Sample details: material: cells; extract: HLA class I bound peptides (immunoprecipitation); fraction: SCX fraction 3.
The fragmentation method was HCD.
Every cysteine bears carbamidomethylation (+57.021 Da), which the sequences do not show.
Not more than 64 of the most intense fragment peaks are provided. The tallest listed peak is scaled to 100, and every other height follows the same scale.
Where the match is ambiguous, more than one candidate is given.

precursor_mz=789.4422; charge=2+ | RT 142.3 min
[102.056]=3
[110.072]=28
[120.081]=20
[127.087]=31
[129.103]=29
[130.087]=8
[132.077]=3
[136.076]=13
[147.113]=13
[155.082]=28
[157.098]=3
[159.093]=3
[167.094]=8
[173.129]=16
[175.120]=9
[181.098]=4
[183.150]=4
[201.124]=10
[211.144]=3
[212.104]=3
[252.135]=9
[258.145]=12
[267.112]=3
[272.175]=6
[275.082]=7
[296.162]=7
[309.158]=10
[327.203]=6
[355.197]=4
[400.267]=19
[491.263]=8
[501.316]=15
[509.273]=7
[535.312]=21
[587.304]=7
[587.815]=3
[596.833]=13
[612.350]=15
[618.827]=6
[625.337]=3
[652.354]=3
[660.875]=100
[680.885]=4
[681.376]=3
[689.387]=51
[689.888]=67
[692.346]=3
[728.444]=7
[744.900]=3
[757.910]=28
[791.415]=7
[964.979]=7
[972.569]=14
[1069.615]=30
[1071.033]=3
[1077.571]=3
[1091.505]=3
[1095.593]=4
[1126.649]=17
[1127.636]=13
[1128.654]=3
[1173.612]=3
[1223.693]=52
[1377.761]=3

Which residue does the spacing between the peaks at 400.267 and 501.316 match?
With a residue mass of 101.048, threonine (T) matches the gap of 101.049.

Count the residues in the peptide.
Peptide length = 15 residues.

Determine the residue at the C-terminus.
K = lysine.

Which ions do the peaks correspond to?
147.113 y1, 400.267 y3, 501.316 y4, 728.444 y6, 972.569 y8, 1069.615 y9, 535.312 y9 2+, 1126.649 y10, 1223.693 y11, 612.350 y11 2+, 660.875 y12 2+, 1377.761 y13, 689.387 y13 2+, 201.124 b2, 258.145 b3, 355.197 b4, 509.273 b6, 1077.571 b11, 129.103 y1-H2O, 130.087 y1-NH3, 491.263 b6-H2O, 173.129 a2, 327.203 a4, 127.087 int(GP-CO), 155.082 int(GP), 252.135 int(GPP), 309.158 int(GPPG), 120.081 imm F, 689.888 y13 2+ isotope

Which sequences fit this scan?
SLGPPGPPFNITPRK
Match confidence: 99%
Also possible: none

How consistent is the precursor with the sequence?
The error is -1.7 ppm, given a calculated m/z of 789.4436.

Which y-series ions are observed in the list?
y1, y3, y4, y6, y8, y9, y10, y11, y12 and y13.

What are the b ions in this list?
b2, b3, b4, b6 and b11.

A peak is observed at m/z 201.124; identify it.
The peak at m/z 201.124 is assigned to b2, which represents the first 2 residues (SL), charge 1+.